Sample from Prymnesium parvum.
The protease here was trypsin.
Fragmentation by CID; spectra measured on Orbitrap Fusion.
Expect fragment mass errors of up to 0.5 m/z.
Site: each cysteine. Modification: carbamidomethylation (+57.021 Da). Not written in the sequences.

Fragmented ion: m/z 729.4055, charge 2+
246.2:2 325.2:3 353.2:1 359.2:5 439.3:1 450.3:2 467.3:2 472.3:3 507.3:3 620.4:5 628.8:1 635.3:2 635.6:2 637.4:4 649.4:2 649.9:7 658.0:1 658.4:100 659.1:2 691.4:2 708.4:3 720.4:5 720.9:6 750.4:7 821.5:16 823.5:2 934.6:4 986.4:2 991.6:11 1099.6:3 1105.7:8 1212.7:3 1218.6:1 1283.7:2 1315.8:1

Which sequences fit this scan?
1. AAPLNGLADYIIAR	99%

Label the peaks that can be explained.
246.2 y2, 359.2 y3, 472.3 y4, 750.4 y6, 821.5 y7, 934.6 y8, 991.6 y9, 1105.7 y10, 658.4 y12 2+, 353.2 b4, 467.3 b5, 637.4 b7, 708.4 b8, 823.5 b9, 1099.6 b11, 1212.7 b12, 1283.7 b13, 649.4 y12-H2O 2+, 450.3 b5-NH3, 507.3 b6-NH3, 620.4 b7-NH3, 691.4 b8-NH3, 325.2 a4, 720.4 precursor-H2O 2+